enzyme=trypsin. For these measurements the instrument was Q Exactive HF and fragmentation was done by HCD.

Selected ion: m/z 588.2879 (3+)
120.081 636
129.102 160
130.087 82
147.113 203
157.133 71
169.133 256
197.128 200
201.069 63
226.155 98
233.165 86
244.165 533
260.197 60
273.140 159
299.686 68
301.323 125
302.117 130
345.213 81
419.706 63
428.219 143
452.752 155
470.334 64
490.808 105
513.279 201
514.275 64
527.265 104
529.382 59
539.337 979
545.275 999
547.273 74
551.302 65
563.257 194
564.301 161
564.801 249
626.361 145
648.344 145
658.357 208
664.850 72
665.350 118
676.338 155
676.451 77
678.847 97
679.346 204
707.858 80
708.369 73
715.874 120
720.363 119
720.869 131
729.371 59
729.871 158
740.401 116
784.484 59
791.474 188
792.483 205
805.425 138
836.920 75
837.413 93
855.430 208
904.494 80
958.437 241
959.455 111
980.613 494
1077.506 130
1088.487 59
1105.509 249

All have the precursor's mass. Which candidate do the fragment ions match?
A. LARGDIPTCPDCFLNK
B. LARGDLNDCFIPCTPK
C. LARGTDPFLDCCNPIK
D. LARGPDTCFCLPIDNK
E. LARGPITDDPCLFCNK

Answer: B
Matched b and y ion counts: 3 for A, 14 for B, 2 for C, 1 for D and 1 for E.

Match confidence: 0.90
Peak assignments:
120.081,imm F
129.102,y_1-18
130.087,y_1-17
147.113,y_1
157.133,a_2
201.069,int. PC
226.155,y_2-18
244.165,y_2
273.140,y_5^2
302.117,int. PCT
345.213,y_3
419.706,b_8-17^2
428.219,b_8^2
513.279,b_5
527.265,y_5-18
545.275,y_5
626.361,b_6
658.357,y_6
740.401,b_7
805.425,y_7
837.413,b_8-18
855.430,b_8
958.437,b_9
1077.506,a_10
1088.487,b_10-17
1105.509,b_10